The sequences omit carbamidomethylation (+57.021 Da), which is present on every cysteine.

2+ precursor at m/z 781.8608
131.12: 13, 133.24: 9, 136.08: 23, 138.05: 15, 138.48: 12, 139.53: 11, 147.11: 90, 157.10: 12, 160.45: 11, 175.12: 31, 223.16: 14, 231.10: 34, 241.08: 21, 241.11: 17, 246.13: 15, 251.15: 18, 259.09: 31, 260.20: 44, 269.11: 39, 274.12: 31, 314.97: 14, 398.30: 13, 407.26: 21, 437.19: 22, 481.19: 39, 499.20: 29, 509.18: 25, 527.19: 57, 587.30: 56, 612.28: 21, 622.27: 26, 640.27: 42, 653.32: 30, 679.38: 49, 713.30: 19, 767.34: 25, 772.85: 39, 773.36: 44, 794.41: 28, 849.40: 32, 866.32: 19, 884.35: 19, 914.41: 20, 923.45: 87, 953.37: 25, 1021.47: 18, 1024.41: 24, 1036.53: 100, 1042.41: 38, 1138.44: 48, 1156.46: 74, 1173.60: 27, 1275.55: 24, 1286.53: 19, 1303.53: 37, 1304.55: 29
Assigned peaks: y1 = 147.11, internal HL-28 = 223.16, a2 = 231.10, b2-18 = 241.08, internal MH-28 = 241.11, internal HL = 251.15, b2 = 259.09, y2 = 260.20, internal MH = 269.11, y3 = 407.26, b4-18 = 509.18, b4 = 527.19, y10(2+) = 587.30, a5 = 612.28, b5-18 = 622.27, b5 = 640.27, y6 = 679.38, precursor-18(2+) = 772.85, y7 = 794.41, b7 = 884.35, y8 = 923.45, b8-18 = 953.37, b9-18 = 1024.41, y9 = 1036.53, b9 = 1042.41, b10-18 = 1138.44, b10 = 1156.46, y10 = 1173.60, b11 = 1303.53
First choice: EEMHLEDSANFIK - 0.99
Mods: none; Chemical formula: C67H103N17O24S; Intensity explained: 66%; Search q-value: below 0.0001; Protein match: Sarcoplasmic/endoplasmic reticulum calcium ATPase 2 (ATP2A2, P16615); Measured neutral mass: 1561.707 Da

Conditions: Derived from Homo sapiens. Peptides were generated by digestion with trypsin. Mass spectrometer: Orbitrap Fusion Lumos.